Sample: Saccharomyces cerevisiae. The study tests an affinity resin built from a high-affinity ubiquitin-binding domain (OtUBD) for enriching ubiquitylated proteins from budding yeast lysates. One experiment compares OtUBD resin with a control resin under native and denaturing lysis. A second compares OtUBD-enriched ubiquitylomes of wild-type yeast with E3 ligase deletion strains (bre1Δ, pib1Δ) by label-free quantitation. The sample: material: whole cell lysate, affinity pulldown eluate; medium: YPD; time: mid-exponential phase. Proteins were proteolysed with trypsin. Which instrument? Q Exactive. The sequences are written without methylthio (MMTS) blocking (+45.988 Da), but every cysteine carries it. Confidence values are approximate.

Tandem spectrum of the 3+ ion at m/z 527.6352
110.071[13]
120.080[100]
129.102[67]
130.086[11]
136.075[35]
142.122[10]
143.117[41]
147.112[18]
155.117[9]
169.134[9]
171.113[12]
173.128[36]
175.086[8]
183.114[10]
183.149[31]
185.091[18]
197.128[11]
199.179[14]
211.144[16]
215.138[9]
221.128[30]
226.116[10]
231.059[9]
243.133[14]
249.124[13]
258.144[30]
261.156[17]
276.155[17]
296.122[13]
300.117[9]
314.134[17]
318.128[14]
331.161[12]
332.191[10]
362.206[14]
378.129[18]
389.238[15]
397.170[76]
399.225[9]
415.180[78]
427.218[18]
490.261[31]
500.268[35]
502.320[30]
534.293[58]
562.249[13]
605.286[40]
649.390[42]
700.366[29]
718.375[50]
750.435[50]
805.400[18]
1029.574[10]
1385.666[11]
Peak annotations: 147.112 [y1], 276.155 [y2], 389.238 [y3], 502.320 [y4], 649.390 [y5], 750.435 [y6], 534.293 [b4], 718.375 [b6], 129.102 [y1-18], 130.086 [y1-17], 258.144 [y2-18], 700.366 [b6-18], 362.206 [LTF internal], 399.225 [PSLT internal], 120.080 [immonium F], 136.075 [immonium Y]
Sequences that fit:
- KIEYPSLTFLIEK (99%)
PTMs: none
Chemical formula: C76H121N15O21
Calculated mass: 1579.8861 Da
Precursor error: -1.5 ppm
Share of listed intensity explained: 43%
Source protein: Nuclear migration protein NUM1 (NUM1, Q00402)
Protein's organism: Saccharomyces cerevisiae
Precursor neutral mass: 1579.884 Da
Order not shown by the fragments: K1-Y4, P5-S6